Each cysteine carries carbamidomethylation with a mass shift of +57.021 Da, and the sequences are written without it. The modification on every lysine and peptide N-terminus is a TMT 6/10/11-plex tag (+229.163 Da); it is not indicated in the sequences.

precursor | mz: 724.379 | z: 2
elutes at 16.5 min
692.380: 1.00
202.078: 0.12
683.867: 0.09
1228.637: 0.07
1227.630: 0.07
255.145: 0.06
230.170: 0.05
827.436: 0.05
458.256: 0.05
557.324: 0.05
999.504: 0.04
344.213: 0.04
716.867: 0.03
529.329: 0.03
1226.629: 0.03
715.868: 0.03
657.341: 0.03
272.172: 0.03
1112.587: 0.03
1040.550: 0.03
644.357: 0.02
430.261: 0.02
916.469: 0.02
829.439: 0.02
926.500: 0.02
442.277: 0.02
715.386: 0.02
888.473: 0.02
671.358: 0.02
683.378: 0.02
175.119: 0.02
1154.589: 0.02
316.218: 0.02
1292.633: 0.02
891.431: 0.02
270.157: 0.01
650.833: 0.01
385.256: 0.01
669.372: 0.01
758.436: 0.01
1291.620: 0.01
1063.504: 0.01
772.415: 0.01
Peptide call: NNVSAGGSM[+15.9949]LPR
Assignment confidence: firm, 99%
Modified residues: oxidation on M9 | Molecular formula: C56[13C]4H103N18[15N]O20S | Backbone bonds with an ion: 10 of 11 | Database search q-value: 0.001
Marked peaks:
692.380: 1.00 precursor-CH4SO++
202.078: 0.12 none
683.867: 0.09 none
1228.637: 0.07 none
1227.630: 0.07 none
255.145: 0.06 y2-NH3
230.170: 0.05 tag ion
827.436: 0.05 y9-CH4SO
458.256: 0.05 b2
557.324: 0.05 b3
999.504: 0.04 b9-CH4SO
344.213: 0.04 b1
716.867: 0.03 none
529.329: 0.03 a3
1226.629: 0.03 none
715.868: 0.03 precursor-NH3++
657.341: 0.03 none
272.172: 0.03 y2
1112.587: 0.03 b10-CH4SO
1040.550: 0.03 y11-CH4SO
644.357: 0.02 b4
430.261: 0.02 a2
916.469: 0.02 b8
829.439: 0.02 b7
926.500: 0.02 y10-CH4SO
442.277: 0.02 none
715.386: 0.02 none
888.473: 0.02 a8
671.358: 0.02 none
683.378: 0.02 none
175.119: 0.02 y1
1154.589: 0.02 none
316.218: 0.02 a1
1292.633: 0.02 none
891.431: 0.02 y9
270.157: 0.01 none
650.833: 0.01 none
385.256: 0.01 y3
669.372: 0.01 y7-CH4SO
758.436: 0.01 none
1291.620: 0.01 none
1063.504: 0.01 b9
772.415: 0.01 b6

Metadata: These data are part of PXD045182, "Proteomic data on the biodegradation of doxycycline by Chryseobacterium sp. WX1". This one is from Chryseobacterium sp. P567. Sample details: strain: WX1; material: cells; time: 24 h; medium: doxycycline degradation medium. Proteolysis was carried out with trypsin. Instrument: Orbitrap Exploris 480; fragmentation: HCD.